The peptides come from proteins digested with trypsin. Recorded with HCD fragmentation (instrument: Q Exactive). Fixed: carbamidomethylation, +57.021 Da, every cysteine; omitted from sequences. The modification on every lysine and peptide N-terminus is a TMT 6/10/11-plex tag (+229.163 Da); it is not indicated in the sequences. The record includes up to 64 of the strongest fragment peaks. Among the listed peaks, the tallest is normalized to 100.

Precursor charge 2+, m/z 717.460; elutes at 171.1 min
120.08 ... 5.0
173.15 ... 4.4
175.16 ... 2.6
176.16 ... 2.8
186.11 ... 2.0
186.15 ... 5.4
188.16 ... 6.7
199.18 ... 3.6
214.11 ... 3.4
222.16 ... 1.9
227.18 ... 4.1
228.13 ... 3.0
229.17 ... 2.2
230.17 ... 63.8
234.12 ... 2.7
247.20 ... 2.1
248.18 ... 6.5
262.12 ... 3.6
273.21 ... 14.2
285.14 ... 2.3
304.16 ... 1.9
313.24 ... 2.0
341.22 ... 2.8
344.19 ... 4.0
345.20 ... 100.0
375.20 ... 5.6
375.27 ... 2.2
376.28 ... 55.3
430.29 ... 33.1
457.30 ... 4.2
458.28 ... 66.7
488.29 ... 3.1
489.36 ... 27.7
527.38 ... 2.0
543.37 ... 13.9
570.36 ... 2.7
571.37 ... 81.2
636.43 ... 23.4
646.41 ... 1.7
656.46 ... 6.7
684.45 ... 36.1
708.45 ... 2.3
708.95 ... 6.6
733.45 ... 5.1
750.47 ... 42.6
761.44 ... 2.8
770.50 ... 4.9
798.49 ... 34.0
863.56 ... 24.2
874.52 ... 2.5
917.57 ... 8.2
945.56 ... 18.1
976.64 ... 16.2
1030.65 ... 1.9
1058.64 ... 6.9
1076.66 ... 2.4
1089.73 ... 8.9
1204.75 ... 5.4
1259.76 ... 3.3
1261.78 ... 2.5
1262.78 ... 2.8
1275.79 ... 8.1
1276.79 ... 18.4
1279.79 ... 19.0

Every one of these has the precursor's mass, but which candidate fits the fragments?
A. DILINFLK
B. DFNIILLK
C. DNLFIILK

A = DILINFLK. b and y ions matched in the spectrum: 14 for A, 6 for B and 6 for C.

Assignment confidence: almost certain
Identified fragments: y1 (376.28), y2 (489.36), y3 (636.43), y4 (750.47), y5 (863.56), y6 (976.64), y7 (1089.73), b1 (345.20), b2 (458.28), b3 (571.37), b4 (684.45), b5 (798.49), b6 (945.56), b7 (1058.64), y4-NH3 (733.45), a2 (430.29), a3 (543.37), a4 (656.46), a5 (770.50), a6 (917.57), a7 (1030.65), parent-H2O(2+) (708.45), parent-NH3(2+) (708.95), internal IL-CO (199.18), internal IL (227.18), internal IN (228.13), internal NF-CO (234.12), internal NF (262.12), internal LIN (341.22), internal INF (375.20), internal LINF (488.29), imm F (120.08), whole tag (230.17)